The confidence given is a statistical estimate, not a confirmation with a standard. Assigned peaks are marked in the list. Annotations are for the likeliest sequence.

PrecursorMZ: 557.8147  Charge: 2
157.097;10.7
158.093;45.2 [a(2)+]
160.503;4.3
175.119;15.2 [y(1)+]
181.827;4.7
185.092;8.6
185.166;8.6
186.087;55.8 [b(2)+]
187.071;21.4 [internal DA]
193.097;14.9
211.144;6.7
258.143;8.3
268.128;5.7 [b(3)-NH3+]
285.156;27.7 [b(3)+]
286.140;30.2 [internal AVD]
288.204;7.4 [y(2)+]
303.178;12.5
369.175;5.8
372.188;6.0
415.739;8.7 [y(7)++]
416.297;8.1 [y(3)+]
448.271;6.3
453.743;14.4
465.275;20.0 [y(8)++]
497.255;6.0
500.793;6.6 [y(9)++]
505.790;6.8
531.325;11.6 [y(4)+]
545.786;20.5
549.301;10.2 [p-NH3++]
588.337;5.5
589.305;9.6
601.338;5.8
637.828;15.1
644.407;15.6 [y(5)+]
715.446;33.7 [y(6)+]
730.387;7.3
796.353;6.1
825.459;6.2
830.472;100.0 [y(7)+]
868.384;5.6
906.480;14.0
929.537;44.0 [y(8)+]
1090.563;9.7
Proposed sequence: NAVDAIDKIR
Probability: 99%
Elemental formula: C47H83N15O16 | Backbone bonds with an ion: 9 of 9 | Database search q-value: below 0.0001 | Species: Aquifex aeolicus | Precursor neutral mass: 1113.615 Da | Residues whose order the peaks leave open: none

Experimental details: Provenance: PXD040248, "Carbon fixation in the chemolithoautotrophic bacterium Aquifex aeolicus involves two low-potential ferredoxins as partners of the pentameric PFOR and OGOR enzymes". Sample source (organism): Aquifex aeolicus. Sample conditions: strain: VF5; material: cells; medium: SME mineral medium with H2/CO2 and thiosulfate; time: late exponential phase; extract: soluble fraction. Enzyme used for proteolysis: trypsin. Instrument: Q Exactive; fragmentation: HCD.